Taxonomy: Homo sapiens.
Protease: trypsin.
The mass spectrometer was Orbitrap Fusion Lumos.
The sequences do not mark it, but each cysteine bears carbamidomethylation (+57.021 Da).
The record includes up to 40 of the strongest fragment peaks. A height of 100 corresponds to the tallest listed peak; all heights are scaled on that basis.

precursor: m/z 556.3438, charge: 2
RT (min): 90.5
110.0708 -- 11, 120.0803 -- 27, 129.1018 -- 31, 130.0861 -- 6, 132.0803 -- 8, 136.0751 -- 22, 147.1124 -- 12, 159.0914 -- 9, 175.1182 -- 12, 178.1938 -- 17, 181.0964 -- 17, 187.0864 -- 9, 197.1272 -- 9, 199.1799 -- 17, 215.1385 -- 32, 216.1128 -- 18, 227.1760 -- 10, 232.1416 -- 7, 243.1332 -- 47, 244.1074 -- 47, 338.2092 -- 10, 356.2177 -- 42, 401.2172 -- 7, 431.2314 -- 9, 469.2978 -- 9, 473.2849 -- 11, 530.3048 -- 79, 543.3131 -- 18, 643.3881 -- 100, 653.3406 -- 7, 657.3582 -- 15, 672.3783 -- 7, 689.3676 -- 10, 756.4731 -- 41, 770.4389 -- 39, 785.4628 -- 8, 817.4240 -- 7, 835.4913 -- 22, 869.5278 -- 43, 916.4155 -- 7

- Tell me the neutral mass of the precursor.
  1110.673 Da, which is the difference m/z − 1.00728 multiplied by 2.

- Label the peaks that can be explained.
  y1 at 175.1182 | internal LL-CO at 199.1799 | a2 at 215.1385 | internal LL at 227.1760 | b2 at 243.1332 | b3-H2O at 338.2092 | b3 at 356.2177 | b4 at 469.2978 | y5 at 473.2849 | y6 at 530.3048 | y7 at 643.3881 | y8 at 756.4731

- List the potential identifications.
  ELLIIGGVAAR
Probability correct: 0.99

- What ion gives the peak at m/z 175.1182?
  The ion y1 gives the peak at m/z 175.1182; it corresponds to the last residue (R), charge 1+.

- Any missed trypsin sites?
  No missed cleavages.